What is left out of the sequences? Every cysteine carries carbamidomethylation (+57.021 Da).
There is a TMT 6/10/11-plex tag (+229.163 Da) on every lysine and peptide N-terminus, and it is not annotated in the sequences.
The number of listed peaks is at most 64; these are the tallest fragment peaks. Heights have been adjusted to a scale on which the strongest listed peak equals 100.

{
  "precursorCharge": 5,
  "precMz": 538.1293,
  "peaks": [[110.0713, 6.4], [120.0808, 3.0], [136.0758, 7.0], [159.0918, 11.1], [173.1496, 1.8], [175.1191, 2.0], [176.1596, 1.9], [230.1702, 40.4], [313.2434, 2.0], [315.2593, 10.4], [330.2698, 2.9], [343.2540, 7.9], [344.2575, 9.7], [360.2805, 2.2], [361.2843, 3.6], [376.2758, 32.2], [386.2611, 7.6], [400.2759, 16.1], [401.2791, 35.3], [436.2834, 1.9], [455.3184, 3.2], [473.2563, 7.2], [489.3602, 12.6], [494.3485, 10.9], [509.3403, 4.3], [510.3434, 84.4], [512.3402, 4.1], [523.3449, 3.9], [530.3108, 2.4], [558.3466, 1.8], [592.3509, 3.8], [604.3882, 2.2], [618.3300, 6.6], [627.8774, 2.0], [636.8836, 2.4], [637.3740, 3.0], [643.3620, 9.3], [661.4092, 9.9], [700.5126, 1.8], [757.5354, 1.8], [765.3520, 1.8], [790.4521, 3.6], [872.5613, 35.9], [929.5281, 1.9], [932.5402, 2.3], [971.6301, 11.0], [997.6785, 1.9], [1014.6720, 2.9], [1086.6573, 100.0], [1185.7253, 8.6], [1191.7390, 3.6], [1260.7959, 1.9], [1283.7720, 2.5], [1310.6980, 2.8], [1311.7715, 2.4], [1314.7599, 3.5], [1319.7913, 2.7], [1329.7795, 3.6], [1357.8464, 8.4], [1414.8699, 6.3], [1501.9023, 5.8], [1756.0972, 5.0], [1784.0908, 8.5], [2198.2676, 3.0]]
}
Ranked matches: {"LKGDVDVSGPKLEGDIK": "secure, 99%"}
Modified residues: only the fixed ones; Elemental formula: C109[13C]16H212N24[15N]4O35; Matched intensity: 55%; From protein: Neuroblast differentiation-associated protein AHNAK (AHNAK, Q09666); Organism: Homo sapiens; Precursor neutral mass: 2685.610 Da
Fragment annotation:
m/z 1086.6573: b6
m/z 230.1702: cleaved tag
m/z 872.5613: b4
m/z 376.2758: y1
m/z 489.3602: y2
m/z 971.6301: b5
m/z 315.2593: a1
m/z 661.4092: y4
m/z 1185.7253: b7
m/z 1784.0908: b11
m/z 1357.8464: y8
m/z 343.2540: b1
m/z 1414.8699: y9
m/z 1501.9023: y10
m/z 1756.0972: a11
m/z 512.3402: internal GPK
m/z 1329.7795: b9
m/z 790.4521: y5
m/z 455.3184: internal PK
m/z 2198.2676: b15
m/z 1311.7715: b9-H2O
m/z 530.3108: internal KGD
m/z 636.8836: b8++
m/z 604.3882: y3
m/z 627.8774: b8-H2O++
m/z 1260.7959: y7
m/z 700.5126: b2
m/z 757.5354: b3

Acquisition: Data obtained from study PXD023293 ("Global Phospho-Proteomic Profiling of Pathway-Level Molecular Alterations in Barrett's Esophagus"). Source organism: Homo sapiens. The enzyme used for digestion was trypsin. The instrument used was Q Exactive HF-X. Fragment peaks have been charge-reduced to 1+ wherever their charge could be determined.